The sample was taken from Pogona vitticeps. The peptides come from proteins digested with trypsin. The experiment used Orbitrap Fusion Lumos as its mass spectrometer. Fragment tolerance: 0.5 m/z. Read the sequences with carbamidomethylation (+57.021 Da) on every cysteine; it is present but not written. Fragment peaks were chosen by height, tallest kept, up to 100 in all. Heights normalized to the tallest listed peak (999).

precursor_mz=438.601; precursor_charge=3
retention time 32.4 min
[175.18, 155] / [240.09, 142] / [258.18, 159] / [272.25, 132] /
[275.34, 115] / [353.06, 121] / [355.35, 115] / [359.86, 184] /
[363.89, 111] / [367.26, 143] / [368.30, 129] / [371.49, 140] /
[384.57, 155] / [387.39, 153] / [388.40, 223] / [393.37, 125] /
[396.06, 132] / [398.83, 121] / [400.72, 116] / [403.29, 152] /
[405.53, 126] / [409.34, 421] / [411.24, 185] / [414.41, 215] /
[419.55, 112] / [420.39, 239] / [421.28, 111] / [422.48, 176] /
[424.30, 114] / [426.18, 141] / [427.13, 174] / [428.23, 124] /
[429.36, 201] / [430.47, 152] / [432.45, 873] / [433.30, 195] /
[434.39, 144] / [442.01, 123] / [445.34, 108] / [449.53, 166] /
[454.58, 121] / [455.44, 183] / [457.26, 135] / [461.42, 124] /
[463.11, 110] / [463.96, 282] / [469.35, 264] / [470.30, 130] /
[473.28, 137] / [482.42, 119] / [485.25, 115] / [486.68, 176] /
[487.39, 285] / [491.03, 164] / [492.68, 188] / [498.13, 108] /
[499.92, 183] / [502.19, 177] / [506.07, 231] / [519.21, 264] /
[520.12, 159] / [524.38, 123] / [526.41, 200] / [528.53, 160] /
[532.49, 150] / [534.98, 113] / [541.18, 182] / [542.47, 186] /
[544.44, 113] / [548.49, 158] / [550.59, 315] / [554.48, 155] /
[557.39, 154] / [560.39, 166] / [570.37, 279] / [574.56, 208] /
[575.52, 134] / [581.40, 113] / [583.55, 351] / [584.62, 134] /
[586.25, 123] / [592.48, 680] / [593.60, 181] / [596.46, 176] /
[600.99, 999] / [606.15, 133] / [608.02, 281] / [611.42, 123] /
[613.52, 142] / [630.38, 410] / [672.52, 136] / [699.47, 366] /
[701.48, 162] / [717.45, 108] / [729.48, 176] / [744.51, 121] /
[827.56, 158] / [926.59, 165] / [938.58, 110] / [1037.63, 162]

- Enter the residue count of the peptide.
  It has 11 residues.

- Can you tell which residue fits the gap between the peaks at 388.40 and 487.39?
  Difference 98.99, in line with valine (V) (residue mass 99.07).

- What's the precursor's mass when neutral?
  1312.781 Da, obtained as 3 × (m/z − 1.00728).

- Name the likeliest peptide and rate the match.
  LTRAQEKVLQK (0.99)

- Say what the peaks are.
  y10 2+ 600.99, b6 699.47, y9 2+ 550.59, y4 487.39, b5 570.37, y3 388.40, b7 2+ or a4 414.41, b8 926.59, b7 827.56, y6 744.51, y2 275.34

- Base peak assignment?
  Assignment for m/z 600.99: y10 2+, i.e. the last 10 residues (TRAQEKVLQK), charge 2+.

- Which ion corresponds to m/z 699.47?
  The peak at m/z 699.47 is assigned to b6, which represents the first 6 residues (LTRAQE), charge 1+.

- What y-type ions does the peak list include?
  y2, y3, y4, y6, y9 and y10.